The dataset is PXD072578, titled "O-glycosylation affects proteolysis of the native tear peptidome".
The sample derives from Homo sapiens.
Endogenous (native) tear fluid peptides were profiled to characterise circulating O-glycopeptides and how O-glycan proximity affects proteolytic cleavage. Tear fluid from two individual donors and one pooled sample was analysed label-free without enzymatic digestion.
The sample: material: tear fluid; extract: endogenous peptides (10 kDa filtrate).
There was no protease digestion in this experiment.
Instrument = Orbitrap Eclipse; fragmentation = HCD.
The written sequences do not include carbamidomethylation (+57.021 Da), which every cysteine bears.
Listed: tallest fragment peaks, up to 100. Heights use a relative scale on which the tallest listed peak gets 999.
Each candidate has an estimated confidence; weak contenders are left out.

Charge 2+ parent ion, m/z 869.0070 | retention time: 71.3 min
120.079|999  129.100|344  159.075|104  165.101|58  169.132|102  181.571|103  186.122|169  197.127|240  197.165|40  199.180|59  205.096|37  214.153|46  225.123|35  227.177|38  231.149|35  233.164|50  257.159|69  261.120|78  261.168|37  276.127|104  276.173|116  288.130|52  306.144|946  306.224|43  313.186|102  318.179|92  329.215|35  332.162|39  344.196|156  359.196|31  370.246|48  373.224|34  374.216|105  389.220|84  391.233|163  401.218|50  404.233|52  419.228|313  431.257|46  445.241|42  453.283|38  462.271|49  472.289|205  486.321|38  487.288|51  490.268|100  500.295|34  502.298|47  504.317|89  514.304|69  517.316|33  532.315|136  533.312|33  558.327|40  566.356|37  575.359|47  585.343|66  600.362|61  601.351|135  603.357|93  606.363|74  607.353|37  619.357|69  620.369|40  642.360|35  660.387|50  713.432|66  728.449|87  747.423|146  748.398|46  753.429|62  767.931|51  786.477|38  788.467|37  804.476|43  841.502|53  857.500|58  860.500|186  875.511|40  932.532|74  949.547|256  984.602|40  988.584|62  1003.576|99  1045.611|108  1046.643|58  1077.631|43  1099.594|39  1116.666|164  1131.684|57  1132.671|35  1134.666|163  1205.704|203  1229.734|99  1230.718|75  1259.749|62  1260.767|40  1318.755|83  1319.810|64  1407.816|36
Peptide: TGFLLAGKPVFKFQLA
Confidence: firm, 99%
Runners-up: none in contention
Modified residues: none; Calculated monoisotopic mass: 1736.0025 Da; Precursor error: -1.8 ppm; Intensity explained: 63%; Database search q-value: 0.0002; Protein: Secretoglobin family 1D member 1 (SCGB1D1, O95968); Position in protein: 32-47; Protein's organism: Homo sapiens; Observed mass: 1735.999 Da
Labelled peaks:
- y5, 606.363
- y6, 753.429
- y8, 949.547
- y9, 1077.631
- y10, 1134.666
- y11, 1205.704
- b2, 159.075
- b3, 306.144
- b4, 419.228
- b5, 532.315
- b6, 603.357
- b8, 788.467
- b10, 984.602
- b12, 1259.749
- b14++, 767.931
- y3-H2O, 313.186
- y8-NH3, 932.532
- b3-H2O, 288.130
- b4-H2O, 401.218
- b5-H2O, 514.304
- b6-H2O, 585.343
- b7-H2O, 642.360
- a4, 391.233
- a5, 504.317
- a6, 575.359
- parent-NH3++, 860.500
- int PV-CO, 169.132
- int GK, 186.122
- int PV, 197.127
- int LL-CO, 199.180
- int GF, 205.096
- int LL, 227.177
- int AGK, 257.159
- int FK, 276.173
- int GFL, 318.179
- int PVF, 344.196
- int LAGK, 370.246
- int FQL, 389.220
- int KPVF, 472.289
- int KFQL, 517.316
- int PVFKF, 619.357
- int PVFKFQ, 747.423
- imm F, 120.079